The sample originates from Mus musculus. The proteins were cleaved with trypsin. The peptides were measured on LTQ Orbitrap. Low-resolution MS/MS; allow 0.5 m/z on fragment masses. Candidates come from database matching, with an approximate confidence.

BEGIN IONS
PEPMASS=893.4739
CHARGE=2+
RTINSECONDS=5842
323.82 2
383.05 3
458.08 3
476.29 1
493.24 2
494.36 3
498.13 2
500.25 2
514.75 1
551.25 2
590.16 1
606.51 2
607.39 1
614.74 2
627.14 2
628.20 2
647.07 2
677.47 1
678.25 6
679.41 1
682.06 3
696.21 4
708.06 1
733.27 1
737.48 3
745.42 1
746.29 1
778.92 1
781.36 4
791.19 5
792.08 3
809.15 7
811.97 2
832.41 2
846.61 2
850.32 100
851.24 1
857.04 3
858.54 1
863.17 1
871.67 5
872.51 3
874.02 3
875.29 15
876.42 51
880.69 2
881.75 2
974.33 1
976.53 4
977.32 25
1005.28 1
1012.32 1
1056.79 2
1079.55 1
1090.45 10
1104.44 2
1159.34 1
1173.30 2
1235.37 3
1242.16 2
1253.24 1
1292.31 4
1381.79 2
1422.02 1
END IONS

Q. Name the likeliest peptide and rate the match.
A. EFQQYLPVVMGPLMK(+6)
Certainty: 99%

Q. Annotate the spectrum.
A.
678.25	b5-H2O
679.41	b5-H2O M+1
682.06	y6
696.21	b5
791.19	b6-H2O
809.15	b6
977.32	y9
1090.45	y10
1235.37	b10
1292.31	b11